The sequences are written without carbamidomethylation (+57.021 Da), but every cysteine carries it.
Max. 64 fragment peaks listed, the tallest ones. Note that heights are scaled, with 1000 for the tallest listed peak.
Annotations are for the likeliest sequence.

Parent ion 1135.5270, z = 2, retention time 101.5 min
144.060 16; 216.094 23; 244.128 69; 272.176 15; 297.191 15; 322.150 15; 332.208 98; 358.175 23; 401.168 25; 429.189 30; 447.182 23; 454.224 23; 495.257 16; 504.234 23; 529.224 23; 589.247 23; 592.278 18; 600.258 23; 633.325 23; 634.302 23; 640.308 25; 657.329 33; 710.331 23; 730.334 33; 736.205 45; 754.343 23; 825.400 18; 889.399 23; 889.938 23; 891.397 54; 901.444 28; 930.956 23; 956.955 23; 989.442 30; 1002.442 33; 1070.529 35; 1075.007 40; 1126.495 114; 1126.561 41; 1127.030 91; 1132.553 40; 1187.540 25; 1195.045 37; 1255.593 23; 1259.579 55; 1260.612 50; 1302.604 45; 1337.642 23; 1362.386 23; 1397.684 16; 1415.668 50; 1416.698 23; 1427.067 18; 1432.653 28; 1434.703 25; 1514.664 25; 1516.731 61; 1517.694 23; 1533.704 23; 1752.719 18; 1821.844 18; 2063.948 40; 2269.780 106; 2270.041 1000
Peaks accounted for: y8 754.34 | y14 1514.66 | b4 447.18 | b6 657.33 | b11 1302.60 | b12 1415.67 | b13 1516.73 | b19 2063.95 | b4-H2O 429.19 | b12-H2O 1397.68 | prec-NH3^2+ 1127.03 | prec 2270.04
Matches:
#1 ELGM(+15.99)PIVMHDYLTGGFTANTS, probability 85%
#2 anything else, probability 15%
Modifications: oxidation on M4 | Share of listed intensity explained: 46% | Residues the ladder does not order: E1-M4, P5-I6, M8-Y11, G14-N19, T20-S21

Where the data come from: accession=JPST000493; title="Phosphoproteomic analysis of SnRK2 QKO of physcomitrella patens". Sample details: organism: Physcomitrella patens. The digest was prepared with trypsin. Acquisition instrument: TripleTOF 5600.